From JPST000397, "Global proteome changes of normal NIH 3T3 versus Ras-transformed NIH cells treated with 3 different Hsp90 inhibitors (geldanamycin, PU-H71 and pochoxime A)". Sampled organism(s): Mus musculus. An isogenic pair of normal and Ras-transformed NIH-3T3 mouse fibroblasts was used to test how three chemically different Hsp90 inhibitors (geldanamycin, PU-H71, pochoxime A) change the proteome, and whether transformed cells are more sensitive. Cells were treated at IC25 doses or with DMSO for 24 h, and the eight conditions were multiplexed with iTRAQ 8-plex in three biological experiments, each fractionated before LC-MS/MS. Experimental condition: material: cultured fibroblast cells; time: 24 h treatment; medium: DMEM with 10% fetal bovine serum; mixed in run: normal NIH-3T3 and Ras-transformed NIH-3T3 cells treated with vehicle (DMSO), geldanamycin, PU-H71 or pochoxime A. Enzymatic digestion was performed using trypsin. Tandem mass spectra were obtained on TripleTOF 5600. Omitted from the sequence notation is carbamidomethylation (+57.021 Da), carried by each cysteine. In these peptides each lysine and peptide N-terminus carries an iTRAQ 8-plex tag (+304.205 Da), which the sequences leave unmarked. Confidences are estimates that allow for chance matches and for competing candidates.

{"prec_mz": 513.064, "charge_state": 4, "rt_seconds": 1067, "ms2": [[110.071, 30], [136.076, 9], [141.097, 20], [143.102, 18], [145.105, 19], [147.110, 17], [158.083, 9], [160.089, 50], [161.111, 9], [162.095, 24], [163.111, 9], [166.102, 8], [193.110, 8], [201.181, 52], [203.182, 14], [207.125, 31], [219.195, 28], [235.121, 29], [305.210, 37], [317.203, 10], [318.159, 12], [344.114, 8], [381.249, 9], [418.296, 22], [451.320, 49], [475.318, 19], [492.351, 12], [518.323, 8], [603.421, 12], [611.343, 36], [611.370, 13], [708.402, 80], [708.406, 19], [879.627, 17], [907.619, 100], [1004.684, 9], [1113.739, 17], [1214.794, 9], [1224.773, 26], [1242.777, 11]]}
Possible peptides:
1) IGKPHTVPCK (prob. 0.99)
Chemical formula: C71[13C]21H157N24[15N]3O22S
Calculated monoisotopic mass: 2048.2333 Da
Intensity explained: 55%
Bond coverage: 9 of 9
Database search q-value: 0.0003
Source protein: Small ribosomal subunit protein uS5 (Rps2, P25444)
Residues: 174-183
Taxon: Mus musculus
Precursor neutral mass: 2048.227 Da
Order not shown by the fragments: none
Identified fragments: 451.320 is y1 +K; 611.343 is y2 +C; 708.402 is y3 +P; 418.296 is b1 +I; 475.318 is b2 +G; 907.619 is b3 +K; 1004.684 is b4 +P; 381.249 is b5³⁺ +H; 1242.777 is b6 +T; 1224.773 is b6-H2O; 879.627 is a3; 207.125 is int. PH-CO; 235.121 is int. PH; 110.071 is H immonium; 305.210 is cleaved tag